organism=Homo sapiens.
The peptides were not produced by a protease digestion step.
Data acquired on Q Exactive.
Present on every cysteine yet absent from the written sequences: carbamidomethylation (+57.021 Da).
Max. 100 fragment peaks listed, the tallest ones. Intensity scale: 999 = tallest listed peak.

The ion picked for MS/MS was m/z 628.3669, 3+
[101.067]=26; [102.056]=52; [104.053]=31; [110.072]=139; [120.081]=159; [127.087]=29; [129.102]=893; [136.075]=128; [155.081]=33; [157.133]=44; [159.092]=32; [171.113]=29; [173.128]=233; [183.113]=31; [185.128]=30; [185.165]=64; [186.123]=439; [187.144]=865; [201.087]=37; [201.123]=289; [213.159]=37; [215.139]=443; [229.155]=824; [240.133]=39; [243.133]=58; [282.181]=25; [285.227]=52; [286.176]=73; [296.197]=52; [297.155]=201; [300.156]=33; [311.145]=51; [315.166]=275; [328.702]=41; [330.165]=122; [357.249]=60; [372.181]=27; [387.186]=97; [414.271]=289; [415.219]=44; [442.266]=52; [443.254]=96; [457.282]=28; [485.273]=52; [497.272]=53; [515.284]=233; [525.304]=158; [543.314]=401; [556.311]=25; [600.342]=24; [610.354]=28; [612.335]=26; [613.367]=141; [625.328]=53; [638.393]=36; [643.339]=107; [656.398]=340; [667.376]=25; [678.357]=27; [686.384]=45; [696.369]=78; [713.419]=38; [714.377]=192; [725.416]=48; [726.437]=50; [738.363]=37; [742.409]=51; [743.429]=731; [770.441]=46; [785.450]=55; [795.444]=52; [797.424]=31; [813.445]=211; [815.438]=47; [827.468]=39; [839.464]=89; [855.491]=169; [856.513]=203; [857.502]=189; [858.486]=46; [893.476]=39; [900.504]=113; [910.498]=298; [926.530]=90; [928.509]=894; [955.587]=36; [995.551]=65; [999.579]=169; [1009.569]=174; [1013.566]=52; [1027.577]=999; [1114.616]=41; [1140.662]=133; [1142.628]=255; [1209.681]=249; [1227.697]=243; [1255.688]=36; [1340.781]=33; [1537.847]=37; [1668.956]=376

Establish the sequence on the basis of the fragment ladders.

The precursor's neutral mass is 1882.079 Da, given m/z 628.3669 and charge 3+.

y ions: C-terminus first, starting mass water plus a proton (19.018):
y2 229.155: +210.137 = a gap consistent with L/I + P
y3 357.249: +128.094 = K
y4 414.271: +57.022 = G
y? 743.429: +329.158 = a gap, not read here
y? 856.513: +113.084 = L/I
y? 955.587: +99.074 = V
y? 1668.956: +713.369 = a gap, not read here
How far from the last y ion to MH+? 214.13 = a gap consistent with L/I + T

b series, N-terminal end first, starting from the mass of a proton (1.007):
b2 215.139: +214.132 = a gap consistent with L/I + T
b3 286.176: +71.037 = A
b4 415.219: +129.043 = E
b5 543.314: +128.095 = K
b6 656.398: +113.084 = L/I
b7 713.419: +57.021 = G
b8 770.441: +57.022 = G
b10 928.509: +158.068 = a gap consistent with A + S, or G + T
b11 1027.577: +99.068 = V
b12 1140.662: +113.085 = L/I
b13 1227.697: +87.035 = S
b14 1340.781: +113.084 = L/I

Joining the ladders at b 1340.781 and y 414.271: 129.04 = E

Together the steps give [214.132]AEKLGG[158.068]VLSLEGK[210.137], with each open stretch written as its mass. L stands for leucine or isoleucine, which have the same mass.

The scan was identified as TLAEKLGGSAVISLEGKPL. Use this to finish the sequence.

The gap of 214.132 is TL, calculated 214.132.
The gap of 158.068 is SA, calculated 158.069.
The gap of 210.137 is PL, calculated 210.137.
Whole peptide: calculated 1882.078 Da, measured 1882.079.

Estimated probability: 0.99
Fragment assignments: 229.155 -> y2 +PL | 357.249 -> y3 +K | 414.271 -> y4 +G | 743.429 -> y7 +SLE | 856.513 -> y8 +I | 955.587 -> y9 +V | 1668.956 -> y17 | 215.139 -> b2 +TL | 286.176 -> b3 +A | 415.219 -> b4 +E | 543.314 -> b5 +K | 656.398 -> b6 +L | 328.702 -> b6^2 | 713.419 -> b7 +G | 770.441 -> b8 +G | 928.509 -> b10 +SA | 1027.577 -> b11 +V | 1140.662 -> b12 +I | 1227.697 -> b13 +S | 1340.781 -> b14 +L | 725.416 -> y7-H2O | 525.304 -> b5-H2O | 638.393 -> b6-H2O | 839.464 -> b9-H2O | 910.498 -> b10-H2O | 1009.569 -> b11-H2O | 1209.681 -> b13-H2O | 187.144 -> a2 | 999.579 -> a11 | 157.133 -> internal LA-CO | 171.113 -> internal LG | 173.128 -> internal IS-CO | 183.113 -> internal IS-H2O | 185.128 -> internal LA | 185.165 -> internal VI-CO | 186.123 -> internal GK | 201.087 -> internal AE | 201.123 -> internal IS | 213.159 -> internal VI | 243.133 -> internal LE | 297.155 -> internal EGK-H2O | 300.156 -> internal LEG | 315.166 -> internal EGK | 330.165 -> internal SLE | 387.186 -> internal SLEG | 442.266 -> internal LAEK | 102.056 -> immonium E